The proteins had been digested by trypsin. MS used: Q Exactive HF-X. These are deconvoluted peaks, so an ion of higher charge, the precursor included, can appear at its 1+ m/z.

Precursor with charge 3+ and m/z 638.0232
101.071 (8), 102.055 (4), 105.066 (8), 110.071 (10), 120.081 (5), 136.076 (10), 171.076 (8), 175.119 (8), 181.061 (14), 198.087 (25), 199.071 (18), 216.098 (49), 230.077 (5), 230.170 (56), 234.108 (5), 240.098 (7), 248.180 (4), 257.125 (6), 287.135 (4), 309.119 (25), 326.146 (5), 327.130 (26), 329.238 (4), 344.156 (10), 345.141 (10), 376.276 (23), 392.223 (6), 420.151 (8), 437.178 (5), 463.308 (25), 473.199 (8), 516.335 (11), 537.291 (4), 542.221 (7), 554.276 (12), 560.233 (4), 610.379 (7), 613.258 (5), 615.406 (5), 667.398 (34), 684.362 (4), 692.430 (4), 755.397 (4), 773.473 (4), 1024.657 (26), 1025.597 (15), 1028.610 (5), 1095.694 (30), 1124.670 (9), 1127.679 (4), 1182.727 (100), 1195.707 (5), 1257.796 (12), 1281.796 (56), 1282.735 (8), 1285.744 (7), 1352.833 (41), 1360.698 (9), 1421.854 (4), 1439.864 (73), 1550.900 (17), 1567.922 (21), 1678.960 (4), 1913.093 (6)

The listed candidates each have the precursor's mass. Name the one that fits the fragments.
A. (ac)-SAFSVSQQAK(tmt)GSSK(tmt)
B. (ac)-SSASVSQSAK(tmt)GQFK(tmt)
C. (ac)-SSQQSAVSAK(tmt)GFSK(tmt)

The peptide is (ac)-SSQQSAVSAK(tmt)GFSK(tmt) (C).

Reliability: 99%
Peak labels:
376.276 → y1
463.308 → y2
610.379 → y3
667.398 → y4
1024.657 → y5
1095.694 → y6
1182.727 → y7
1281.796 → y8
1352.833 → y9
1439.864 → y10
1567.922 → y11
345.141 → b3
473.199 → b4
560.233 → b5
1421.854 → y10-H2O
1550.900 → y11-NH3
1678.960 → y12-NH3
199.071 → b2-H2O
327.130 → b3-H2O
542.221 → b5-H2O
613.258 → b6-H2O
102.055 → a1
198.087 → int. SQ-H2O
216.098 → int. SQ
257.125 → int. QQ
287.135 → int. QSA
326.146 → int. SQQ-H2O
344.156 → int. SQQ
516.335 → int. SAK(tmt)
615.406 → int. VSAK(tmt)
101.071 → Q immonium
120.081 → F immonium
230.170 → tag ion